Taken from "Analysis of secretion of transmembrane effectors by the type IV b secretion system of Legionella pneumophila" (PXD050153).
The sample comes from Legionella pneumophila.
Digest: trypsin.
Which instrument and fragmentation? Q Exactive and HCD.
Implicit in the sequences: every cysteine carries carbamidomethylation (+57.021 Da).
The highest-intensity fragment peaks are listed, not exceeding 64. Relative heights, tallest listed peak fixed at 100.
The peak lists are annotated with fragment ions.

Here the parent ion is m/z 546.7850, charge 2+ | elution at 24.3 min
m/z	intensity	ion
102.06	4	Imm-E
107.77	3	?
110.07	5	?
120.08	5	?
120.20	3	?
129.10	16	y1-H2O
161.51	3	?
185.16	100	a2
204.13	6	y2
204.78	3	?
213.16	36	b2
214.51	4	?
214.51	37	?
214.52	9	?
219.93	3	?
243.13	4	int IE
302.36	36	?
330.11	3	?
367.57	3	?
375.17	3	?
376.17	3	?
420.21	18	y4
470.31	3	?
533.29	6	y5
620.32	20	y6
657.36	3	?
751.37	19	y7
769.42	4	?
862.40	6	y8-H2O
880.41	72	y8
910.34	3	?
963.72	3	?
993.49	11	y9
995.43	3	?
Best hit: VIEMSLSEGK
P(correct): 99%
Modified residues: none
Calculated mass: 1091.5533 Da
Precursor error: +2.0 ppm
Intensity explained: 70%
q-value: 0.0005
Measured neutral mass: 1091.555 Da
Specificity: one end was not made by the enzyme
Order taken from the database: S7-E8, G9-K10